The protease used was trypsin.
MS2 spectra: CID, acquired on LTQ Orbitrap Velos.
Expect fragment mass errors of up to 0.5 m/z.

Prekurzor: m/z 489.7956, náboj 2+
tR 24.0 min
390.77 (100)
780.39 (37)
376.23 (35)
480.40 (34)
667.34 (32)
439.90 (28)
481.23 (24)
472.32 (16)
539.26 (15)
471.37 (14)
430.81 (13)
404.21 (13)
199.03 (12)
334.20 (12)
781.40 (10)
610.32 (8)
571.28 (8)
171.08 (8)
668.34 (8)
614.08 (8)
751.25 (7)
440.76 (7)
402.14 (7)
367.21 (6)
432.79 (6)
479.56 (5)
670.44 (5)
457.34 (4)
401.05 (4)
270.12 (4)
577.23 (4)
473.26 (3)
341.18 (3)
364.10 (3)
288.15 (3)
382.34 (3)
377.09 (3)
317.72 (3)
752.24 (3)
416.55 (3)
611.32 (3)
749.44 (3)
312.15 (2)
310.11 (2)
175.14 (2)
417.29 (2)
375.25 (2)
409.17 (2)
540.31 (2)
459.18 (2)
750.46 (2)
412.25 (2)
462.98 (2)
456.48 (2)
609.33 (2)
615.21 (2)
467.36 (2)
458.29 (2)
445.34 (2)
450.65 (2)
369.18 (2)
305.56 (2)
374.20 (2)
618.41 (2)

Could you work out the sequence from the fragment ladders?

The precursor sits at m/z 489.7956 with charge 2+, so the neutral mass is 977.577 Da.

y series read C-terminus first; origin at water plus a proton (19.018):
y1 175.14: +156.12 = R
y2 288.15: +113.01 = L/I
y3 402.14: +113.99 = N
y4 539.26: +137.12 = H
y5 610.32: +71.06 = A
y6 667.34: +57.02 = G
y7 780.39: +113.05 = L/I
From the last y ion to the intact peptide (MH+): 198.19 = a gap that could be P + T, or V + V

Stepping through the b ions from the N-terminus, beginning from a proton (1.007):
b2 199.03: +198.02 = a gap that could be P + T, or V + V
b3 312.15: +113.12 = L/I
b4 369.18: +57.03 = G
b6 577.23: +208.05 = a gap that could be A + H
Remaining mass between the last b ion and MH+ - H2O: 383.34 = residues not identified by this step

The steps fix [198.02]LGAHNLR, where a mass stands for residues that they leave open. I and L are not distinguished.

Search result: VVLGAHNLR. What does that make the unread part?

198.02 = VV (calculated 198.137)
Its calculated mass is 977.577 Da, and the precursor gives 977.577.

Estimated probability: 0.99
Fragment assignments:
mz,ion
171.08,a2
175.14,y1
199.03,b2
288.15,y2
312.15,b3
334.20,y6++
341.18,a4
369.18,b4
390.77,y7++
402.14,y3
412.25,a5
480.40,precursor-H2O++
539.26,y4
540.31,y4 isotope
577.23,b6
610.32,y5
611.32,y5 isotope
667.34,y6
668.34,y6 isotope
780.39,y7
781.40,y7 isotope